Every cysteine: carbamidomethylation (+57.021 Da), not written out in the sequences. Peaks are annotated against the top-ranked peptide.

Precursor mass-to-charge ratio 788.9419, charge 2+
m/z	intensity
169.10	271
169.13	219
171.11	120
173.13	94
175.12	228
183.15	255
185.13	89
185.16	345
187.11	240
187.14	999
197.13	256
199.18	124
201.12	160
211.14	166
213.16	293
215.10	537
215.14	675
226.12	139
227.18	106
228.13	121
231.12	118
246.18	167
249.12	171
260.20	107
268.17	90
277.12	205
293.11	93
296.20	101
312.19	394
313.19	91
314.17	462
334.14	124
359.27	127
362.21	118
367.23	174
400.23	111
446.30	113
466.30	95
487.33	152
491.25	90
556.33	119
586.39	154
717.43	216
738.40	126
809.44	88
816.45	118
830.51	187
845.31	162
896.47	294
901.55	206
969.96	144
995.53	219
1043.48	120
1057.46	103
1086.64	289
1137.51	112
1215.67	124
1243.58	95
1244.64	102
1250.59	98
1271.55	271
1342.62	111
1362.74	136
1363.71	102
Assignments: {"260.20": "y2", "359.27": "y3", "487.33": "y4", "586.39": "y5", "717.43": "y6", "830.51": "y7", "901.55": "y8", "1086.64": "y10", "1215.67": "y11", "1362.74": "y12", "738.40": "y13++", "215.14": "b2", "362.21": "b3", "491.25": "b4", "197.13": "b2-H2O", "187.14": "a2", "334.14": "int FEG"}
Assignment: TLFEGQALMVQVIK
Certainty: 99%
Lower-ranked matches: none found
Modified residues: none
Monoisotopic mass: 1575.8695 Da
Error: -0.1 ppm
Explained intensity: 33%
Bond coverage: 11 of 13
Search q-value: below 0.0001
Source protein: Ribonuclease G (rng, Q1LQB2)
Species: Cupriavidus metallidurans
Observed mass: 1575.869 Da
Residues whose order the peaks leave open: G5-Q6, I13-K14

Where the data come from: Derived from Cupriavidus metallidurans CH34. Experimental condition: medium: Tris-buffered mineral salt medium with sodium gluconate. Digested with trypsin. Which instrument and fragmentation? Orbitrap Exploris 480 and HCD.